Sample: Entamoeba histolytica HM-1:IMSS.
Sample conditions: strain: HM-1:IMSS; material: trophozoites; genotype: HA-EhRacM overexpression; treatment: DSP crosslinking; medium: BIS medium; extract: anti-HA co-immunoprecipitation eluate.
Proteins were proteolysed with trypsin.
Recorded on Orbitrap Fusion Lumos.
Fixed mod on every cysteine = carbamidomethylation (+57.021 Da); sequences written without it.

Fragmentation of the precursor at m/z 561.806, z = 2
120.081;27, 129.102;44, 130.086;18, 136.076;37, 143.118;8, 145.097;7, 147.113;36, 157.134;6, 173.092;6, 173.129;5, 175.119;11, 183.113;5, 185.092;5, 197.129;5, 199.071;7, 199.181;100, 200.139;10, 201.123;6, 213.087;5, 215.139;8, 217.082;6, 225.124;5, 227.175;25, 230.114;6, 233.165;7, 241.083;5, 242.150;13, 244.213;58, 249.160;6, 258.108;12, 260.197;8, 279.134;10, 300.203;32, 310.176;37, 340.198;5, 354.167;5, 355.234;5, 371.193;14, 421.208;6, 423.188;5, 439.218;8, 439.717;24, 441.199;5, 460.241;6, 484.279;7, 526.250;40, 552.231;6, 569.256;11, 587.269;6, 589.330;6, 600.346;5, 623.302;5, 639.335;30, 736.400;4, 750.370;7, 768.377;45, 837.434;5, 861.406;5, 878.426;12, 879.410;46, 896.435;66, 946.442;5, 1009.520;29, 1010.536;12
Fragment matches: 147.11 (y1+ +K), 310.18 (y2+ +Y), 439.22 (y3+ +E), 526.25 (y4+ +S), 639.34 (y5+ +I), 768.38 (y6+ +E), 896.44 (y7+ +Q), 1009.52 (y8+ +L), 227.18 (b2+ +IL), 355.23 (b3+ +Q), 484.28 (b4+ +E), 129.10 (y1-H2O+), 130.09 (y1-NH3+), 421.21 (y3-H2O+), 750.37 (y6-H2O+), 878.43 (y7-H2O+), 879.41 (y7-NH3+), 439.72 (y7-H2O++), 199.18 (a2+), 173.13 (IS-CO internal), 183.11 (IS-H2O internal), 199.07 (SE-H2O internal), 201.12 (IS internal), 217.08 (SE internal), 230.11 (QE-CO internal), 242.15 (LQ internal), 258.11 (QE internal), 371.19 (LQE internal), 136.08 (imm(Y))
Leading candidate: ILQEISEYK, confident, 99%
Theoretical neutral mass: 1121.5968 Da | Explained intensity: 68% | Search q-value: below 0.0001 | From protein: CYRIA/CYRIB Rac1 binding domain-containing protein (EHI_015300, C4M0W8) | Protein's organism: Entamoeba histolytica | Measured neutral mass: 1121.597 Da